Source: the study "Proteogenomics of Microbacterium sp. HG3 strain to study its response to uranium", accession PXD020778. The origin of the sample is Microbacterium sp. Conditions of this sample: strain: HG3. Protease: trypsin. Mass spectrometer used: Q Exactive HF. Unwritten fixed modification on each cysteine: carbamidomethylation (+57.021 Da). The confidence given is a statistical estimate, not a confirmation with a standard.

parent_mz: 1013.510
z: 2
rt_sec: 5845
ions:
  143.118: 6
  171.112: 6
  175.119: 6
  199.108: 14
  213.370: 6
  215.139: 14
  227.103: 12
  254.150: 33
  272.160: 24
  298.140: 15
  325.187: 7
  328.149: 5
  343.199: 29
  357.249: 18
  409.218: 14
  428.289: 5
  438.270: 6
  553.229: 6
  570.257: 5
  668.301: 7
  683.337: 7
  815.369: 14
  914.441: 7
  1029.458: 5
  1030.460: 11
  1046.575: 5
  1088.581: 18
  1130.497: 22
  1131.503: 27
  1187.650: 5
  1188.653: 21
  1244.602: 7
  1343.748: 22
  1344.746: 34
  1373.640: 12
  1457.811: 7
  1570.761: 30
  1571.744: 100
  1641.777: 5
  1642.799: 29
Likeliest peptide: LTGIAPTEITDVFGSDAYR
Est. probability: 0.99
Chemical formula: C90H140N22O31; Calculated mass: 2025.0055 Da; Share of listed intensity explained: 40%
Peak assignments:
m/z 175.119: y1
m/z 215.139: b2
m/z 254.150: b3-H2O
m/z 272.160: b3
m/z 328.149: internal PTE
m/z 343.199: internal TGIA
m/z 409.218: y3
m/z 438.270: b5-H2O
m/z 668.301: y6
m/z 815.369: y7
m/z 914.441: y8
m/z 1029.458: y9
m/z 1130.497: y10
m/z 1131.503: y10 iso1
m/z 1570.761: y14
m/z 1641.777: y15
Probable co-eluting peptide: PEASANIGVVGLAVMGSNLAR, charge 2, m/z 1013.54; its peaks: b2 227.103, b3 298.140, b7 683.337, y12 1187.650, y14 1343.748